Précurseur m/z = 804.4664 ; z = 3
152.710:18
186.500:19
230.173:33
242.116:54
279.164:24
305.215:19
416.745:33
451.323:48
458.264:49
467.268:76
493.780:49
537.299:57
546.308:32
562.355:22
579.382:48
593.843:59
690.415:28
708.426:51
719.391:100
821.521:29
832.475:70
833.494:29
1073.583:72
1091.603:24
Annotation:
mz,ion
305.215,whole tag
451.323,y1
562.355,y2-NH3
579.382,y2
690.415,y3-H2O
708.426,y3
719.391,b4
821.521,y4
832.475,b5
1073.583,b8-H2O
1091.603,b8
Putative IDs:
#1 (+304.21)-GLEDITASIAMAIIEQK(+304.21) (confidence 90%)
PTMs: a TMTpro tag on the N-terminus and a TMTpro tag on K17
Elemental formula: C94[13C]14H185N21[15N]4O33S
Precursor mass error: +5.6 ppm
Backbone bonds with an ion: 7 of 16
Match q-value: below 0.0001
Observed mass: 2410.377 Da
Order not fixed by the main ion series: G1-D4, T6-S8, I9-I13

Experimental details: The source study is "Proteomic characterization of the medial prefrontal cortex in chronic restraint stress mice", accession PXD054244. Species of origin: Mus musculus. Conditions of this sample: material: medial prefrontal cortex. The peptides result from digestion with trypsin. What were the spectra measured on? Orbitrap Fusion Lumos.